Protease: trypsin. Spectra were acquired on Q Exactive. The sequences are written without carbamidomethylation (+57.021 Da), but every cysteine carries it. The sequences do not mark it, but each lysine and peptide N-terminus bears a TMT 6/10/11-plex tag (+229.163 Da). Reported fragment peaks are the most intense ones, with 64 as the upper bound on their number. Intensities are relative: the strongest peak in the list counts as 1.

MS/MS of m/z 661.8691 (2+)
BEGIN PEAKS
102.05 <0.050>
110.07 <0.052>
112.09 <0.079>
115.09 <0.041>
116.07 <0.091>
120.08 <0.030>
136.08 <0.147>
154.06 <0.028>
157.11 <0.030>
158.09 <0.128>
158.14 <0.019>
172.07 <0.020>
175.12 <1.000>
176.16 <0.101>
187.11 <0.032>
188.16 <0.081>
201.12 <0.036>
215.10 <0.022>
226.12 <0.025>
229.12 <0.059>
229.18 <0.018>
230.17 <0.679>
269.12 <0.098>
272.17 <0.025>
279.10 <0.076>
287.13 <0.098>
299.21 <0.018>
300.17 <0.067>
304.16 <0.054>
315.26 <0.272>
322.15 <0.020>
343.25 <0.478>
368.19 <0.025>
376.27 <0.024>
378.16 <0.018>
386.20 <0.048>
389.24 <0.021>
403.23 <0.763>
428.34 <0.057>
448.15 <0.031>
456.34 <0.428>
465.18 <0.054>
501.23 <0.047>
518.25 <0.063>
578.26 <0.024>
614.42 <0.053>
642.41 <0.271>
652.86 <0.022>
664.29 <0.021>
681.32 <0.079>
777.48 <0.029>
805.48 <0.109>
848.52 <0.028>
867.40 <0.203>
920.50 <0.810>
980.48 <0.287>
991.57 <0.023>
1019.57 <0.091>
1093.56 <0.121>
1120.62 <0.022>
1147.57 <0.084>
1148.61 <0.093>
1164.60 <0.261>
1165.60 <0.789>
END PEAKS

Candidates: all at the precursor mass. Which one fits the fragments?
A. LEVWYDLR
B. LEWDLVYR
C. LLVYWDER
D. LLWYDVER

Option: D; peptide: LLWYDVER. Matched b and y ions per candidate: 6 for A, 4 for B, 8 for C and 14 for D.

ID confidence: near certain, 99%
Fragment assignments: [(102.05, "imm(E)"), (112.09, "imm(R-17)"), (136.08, "imm(Y)"), (157.11, "y1-18"), (158.09, "y1-17"), (175.12, "y1"), (187.11, "int DV-28"), (201.12, "int VE-28"), (215.10, "int DV"), (229.12, "int VE"), (230.17, "tag ion"), (272.17, "int LW-28"), (279.10, "int YD"), (287.13, "y2-17"), (300.17, "int LW"), (304.16, "y2"), (315.26, "a1"), (343.25, "b1"), (378.16, "int YDV"), (386.20, "y3-17"), (403.23, "y3"), (428.34, "a2"), (456.34, "b2"), (465.18, "int WYD"), (501.23, "y4-17"), (518.25, "y4"), (578.26, "int LWYD"), (614.42, "a3"), (642.41, "b3"), (652.86, "prec-18(2+)"), (664.29, "y5-17"), (681.32, "y5"), (777.48, "a4"), (805.48, "b4"), (867.40, "y6"), (920.50, "b5"), (980.48, "y7"), (991.57, "a6"), (1019.57, "b6"), (1120.62, "a7"), (1148.61, "b7")]